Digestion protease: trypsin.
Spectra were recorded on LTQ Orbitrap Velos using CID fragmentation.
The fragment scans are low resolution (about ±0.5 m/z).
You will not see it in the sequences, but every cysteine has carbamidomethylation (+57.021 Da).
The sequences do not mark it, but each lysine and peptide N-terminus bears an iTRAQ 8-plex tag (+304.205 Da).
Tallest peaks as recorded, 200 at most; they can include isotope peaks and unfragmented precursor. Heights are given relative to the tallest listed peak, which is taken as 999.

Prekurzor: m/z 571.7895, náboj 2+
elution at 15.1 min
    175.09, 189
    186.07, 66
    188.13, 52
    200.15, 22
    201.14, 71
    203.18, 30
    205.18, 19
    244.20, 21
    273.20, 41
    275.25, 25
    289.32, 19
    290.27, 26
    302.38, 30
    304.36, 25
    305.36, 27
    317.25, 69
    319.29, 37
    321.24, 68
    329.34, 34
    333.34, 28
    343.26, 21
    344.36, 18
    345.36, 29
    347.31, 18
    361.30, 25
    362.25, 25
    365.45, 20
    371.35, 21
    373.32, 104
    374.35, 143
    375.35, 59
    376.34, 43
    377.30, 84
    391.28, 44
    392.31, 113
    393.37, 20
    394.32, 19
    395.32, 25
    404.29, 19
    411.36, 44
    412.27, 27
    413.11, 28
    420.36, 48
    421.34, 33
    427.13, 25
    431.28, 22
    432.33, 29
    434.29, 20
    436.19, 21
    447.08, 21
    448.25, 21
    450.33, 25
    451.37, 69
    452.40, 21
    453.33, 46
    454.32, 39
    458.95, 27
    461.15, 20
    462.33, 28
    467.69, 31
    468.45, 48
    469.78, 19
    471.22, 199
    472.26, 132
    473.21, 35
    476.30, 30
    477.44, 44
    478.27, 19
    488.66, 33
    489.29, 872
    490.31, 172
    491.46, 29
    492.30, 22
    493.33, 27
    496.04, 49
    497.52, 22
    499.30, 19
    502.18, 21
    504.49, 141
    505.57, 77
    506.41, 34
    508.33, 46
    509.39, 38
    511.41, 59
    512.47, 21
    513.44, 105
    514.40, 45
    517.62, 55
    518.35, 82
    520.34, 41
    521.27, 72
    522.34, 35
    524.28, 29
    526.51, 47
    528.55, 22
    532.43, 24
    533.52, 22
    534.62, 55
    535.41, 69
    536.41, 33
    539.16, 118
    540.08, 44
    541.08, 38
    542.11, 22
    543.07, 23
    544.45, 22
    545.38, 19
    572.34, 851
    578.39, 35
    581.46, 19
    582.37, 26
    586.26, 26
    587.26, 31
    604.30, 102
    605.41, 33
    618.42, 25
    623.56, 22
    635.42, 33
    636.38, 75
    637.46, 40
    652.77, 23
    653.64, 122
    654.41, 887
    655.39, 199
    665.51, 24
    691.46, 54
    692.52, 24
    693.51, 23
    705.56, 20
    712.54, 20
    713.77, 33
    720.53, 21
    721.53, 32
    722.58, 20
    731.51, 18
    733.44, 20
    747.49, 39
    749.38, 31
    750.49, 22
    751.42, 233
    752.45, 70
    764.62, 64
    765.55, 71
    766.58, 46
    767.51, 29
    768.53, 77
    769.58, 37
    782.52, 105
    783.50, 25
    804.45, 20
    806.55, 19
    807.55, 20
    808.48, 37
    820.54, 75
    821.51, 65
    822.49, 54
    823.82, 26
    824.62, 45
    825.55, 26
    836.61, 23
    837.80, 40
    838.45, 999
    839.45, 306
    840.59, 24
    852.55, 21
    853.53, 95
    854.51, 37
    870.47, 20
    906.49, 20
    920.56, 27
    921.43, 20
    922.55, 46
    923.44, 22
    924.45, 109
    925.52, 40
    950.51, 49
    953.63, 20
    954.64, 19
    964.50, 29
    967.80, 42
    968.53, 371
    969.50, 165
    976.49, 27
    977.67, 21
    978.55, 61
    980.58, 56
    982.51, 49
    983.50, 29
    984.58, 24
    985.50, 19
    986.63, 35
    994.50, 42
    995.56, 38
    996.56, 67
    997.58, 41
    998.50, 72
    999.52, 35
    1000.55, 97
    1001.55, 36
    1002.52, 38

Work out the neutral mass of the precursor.
In daltons, 1141.564, from (m/z − 1.00728) × 2.

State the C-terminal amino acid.
Arginine (R)

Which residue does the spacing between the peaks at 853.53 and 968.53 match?
They sit 115.00 apart, and that matches aspartate (D) (residue mass 115.03).

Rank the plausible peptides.
SFDQADR - 0.98

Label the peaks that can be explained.
175.09 y(1) | 290.27 y(2) | 361.30 y(3) | 392.31 b(1) | 393.37 b(1) M+1 | 471.22 y(4)-H2O | 489.29 y(4) | 490.31 y(4) M+1 | 511.41 a(2) | 604.30 y(5) | 605.41 y(5) M+1 | 636.38 b(3)-H2O | 637.46 b(3)-H2O M+1 | 654.41 b(3) | 655.39 b(3) M+1 | 751.42 y(6) | 752.45 y(6) M+1 | 782.52 b(4) | 783.50 b(4) M+1 | 853.53 b(5) | 854.51 b(5) M+1 | 950.51 b(6)-H2O | 968.53 b(6) | 969.50 b(6) M+1